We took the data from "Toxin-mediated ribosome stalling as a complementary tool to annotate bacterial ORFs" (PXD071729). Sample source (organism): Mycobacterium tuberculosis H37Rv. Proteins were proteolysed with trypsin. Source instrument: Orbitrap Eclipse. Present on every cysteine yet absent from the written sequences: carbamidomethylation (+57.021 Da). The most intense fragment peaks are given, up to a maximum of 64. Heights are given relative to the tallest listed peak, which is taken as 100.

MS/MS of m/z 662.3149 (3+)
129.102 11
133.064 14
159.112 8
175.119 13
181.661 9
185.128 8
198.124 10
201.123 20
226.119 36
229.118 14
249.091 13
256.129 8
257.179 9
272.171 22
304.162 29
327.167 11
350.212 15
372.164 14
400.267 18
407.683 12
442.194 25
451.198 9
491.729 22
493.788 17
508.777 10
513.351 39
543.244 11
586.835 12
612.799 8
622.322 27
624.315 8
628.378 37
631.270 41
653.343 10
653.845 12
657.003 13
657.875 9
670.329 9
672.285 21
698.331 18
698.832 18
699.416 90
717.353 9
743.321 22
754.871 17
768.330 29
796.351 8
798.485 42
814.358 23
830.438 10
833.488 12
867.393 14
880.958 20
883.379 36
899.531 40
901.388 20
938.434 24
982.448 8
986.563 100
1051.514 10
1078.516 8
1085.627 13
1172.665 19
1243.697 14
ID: VETM[Oxidation]LGDTAIAVHPDDER, 0.99
Elemental formula: C82H133N23O32S; Calculated monoisotopic mass: 1983.9208 Da; Mass error: +1.1 ppm; Matched intensity: 20%; Bond coverage: 10 of 17; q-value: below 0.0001; From protein: Valine--tRNA ligase (valS, P9WFS9)
Peaks accounted for: 175.119 -> y1 +R, 304.162 -> y2 +E, 631.270 -> y5 +PDD, 768.330 -> y6 +H, 867.393 -> y7 +V, 938.434 -> y8 +A, 1051.514 -> y9 +I, 698.331 -> y13++, 754.871 -> y14++ +L, 229.118 -> b2 +VE, 717.353 -> b14-H2O++, 201.123 -> a2, 698.832 -> y13++ iso1
Probably co-isolated: PQTTDEAASVSTVADIKPR [z=3] - 226.119 -> b2, 272.171 -> y2, 327.167 -> b3, 400.267 -> y3, 513.351 -> y4, 543.244 -> b5, 628.378 -> y5, 672.285 -> b6, 699.416 -> y6, 743.321 -> b7, 798.485 -> y7, 814.358 -> b8, 899.531 -> y8, 901.388 -> b9, 986.563 -> y9, 1085.627 -> y10, 1172.665 -> y11, 1243.697 -> y12